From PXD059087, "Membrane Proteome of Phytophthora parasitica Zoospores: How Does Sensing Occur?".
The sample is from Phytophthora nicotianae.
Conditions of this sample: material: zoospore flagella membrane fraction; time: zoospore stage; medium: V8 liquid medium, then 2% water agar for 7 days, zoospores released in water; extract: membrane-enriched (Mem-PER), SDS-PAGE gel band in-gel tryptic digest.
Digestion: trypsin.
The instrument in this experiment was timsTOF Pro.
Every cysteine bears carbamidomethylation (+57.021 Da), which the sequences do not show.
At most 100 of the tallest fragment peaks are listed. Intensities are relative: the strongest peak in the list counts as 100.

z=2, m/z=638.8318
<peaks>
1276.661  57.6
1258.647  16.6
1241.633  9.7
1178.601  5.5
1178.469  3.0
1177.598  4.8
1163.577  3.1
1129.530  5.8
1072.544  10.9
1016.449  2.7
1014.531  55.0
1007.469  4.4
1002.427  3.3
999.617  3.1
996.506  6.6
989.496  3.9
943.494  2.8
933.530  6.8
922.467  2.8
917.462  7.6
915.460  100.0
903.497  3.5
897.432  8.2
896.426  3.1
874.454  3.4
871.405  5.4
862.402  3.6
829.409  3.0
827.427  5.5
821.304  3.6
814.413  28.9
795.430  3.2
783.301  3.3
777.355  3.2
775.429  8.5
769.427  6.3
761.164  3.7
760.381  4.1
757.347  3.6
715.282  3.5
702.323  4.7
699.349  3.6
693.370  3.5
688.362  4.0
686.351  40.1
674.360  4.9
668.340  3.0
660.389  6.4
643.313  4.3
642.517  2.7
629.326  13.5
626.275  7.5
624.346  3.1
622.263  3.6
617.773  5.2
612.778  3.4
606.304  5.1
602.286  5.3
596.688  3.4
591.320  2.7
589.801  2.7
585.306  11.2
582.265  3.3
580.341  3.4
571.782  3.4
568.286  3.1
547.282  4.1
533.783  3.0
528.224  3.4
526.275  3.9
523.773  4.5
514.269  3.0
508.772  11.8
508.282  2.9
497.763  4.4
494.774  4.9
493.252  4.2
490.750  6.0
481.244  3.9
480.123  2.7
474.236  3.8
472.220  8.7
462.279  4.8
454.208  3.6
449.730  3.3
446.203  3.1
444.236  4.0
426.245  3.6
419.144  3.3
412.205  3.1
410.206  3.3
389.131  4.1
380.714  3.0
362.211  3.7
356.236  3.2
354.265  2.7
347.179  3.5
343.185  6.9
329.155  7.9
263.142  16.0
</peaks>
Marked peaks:
m/z 263.142: b2
m/z 362.211: b3
m/z 454.208: y4-H2O
m/z 472.220: y4
m/z 585.306: y5
m/z 591.320: b5
m/z 668.340: y6-H2O
m/z 674.360: b6-H2O
m/z 686.351: y6
m/z 814.413: y7
m/z 915.460: y8
m/z 1014.531: y9
m/z 1177.598: y10
m/z 1178.601: y10+i
m/z 1276.661: precursor
Assignment: VYVTQTIQTSH, secure
Modifications: none
Elemental formula: C56H89N15O19
Measured neutral mass: 1275.649 Da